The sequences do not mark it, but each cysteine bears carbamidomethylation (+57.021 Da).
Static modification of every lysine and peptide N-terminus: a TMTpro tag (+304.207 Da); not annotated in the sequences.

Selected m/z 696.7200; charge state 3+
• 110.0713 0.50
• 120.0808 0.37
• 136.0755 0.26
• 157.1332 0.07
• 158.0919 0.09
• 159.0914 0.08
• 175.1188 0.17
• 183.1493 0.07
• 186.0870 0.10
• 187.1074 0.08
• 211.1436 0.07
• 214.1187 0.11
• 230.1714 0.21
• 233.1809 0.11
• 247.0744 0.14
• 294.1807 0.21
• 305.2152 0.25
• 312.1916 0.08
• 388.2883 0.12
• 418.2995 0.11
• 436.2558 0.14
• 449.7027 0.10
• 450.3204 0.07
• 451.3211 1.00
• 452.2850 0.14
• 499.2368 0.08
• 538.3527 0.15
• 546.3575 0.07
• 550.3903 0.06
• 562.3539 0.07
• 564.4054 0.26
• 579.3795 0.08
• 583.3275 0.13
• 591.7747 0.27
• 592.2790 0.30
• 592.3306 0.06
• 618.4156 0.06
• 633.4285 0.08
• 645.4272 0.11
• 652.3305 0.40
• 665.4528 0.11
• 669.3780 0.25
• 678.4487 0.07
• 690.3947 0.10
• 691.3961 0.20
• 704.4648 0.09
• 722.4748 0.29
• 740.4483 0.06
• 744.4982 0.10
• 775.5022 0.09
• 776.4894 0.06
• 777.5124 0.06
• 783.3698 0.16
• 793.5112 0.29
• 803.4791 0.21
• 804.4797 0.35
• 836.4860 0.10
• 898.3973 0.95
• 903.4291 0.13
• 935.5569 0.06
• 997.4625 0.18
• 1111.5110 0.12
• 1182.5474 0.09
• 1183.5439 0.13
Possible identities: {"MSEMDVNAIAGTLK": "very likely, 90%"}
Chemical formula: C77[13C]14H156N18[15N]4O28S2 | Protein: Breakpoint cluster region protein (BCR, P11274) | Protein positions: 1116-1129 | Species: Homo sapiens | Precursor neutral mass: 2087.138 Da | Specificity: one end was not made by the enzyme | Residues whose order the peaks leave open: S2-E3
Marked peaks: 451.3211 (y1), 898.3973 (b5), 652.3305 (b3), 793.5112 (y5), 722.4748 (y4), 564.4054 (y2), 305.2152 (whole tag), 997.4625 (b6), 783.3698 (b4), 436.2558 (b1), 1183.5439 (b8 iso1), 1111.5110 (b7), 665.4528 (y3), 775.5022 (y5-H2O), 704.4648 (y4-H2O), 1182.5474 (b8), 776.4894 (y5-NH3)

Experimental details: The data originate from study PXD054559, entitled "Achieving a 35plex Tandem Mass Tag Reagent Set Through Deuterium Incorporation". The origin of the sample is Homo sapiens. Conditions of this sample: material: cells. The sample was digested using trypsin. Ions fragmented via HCD.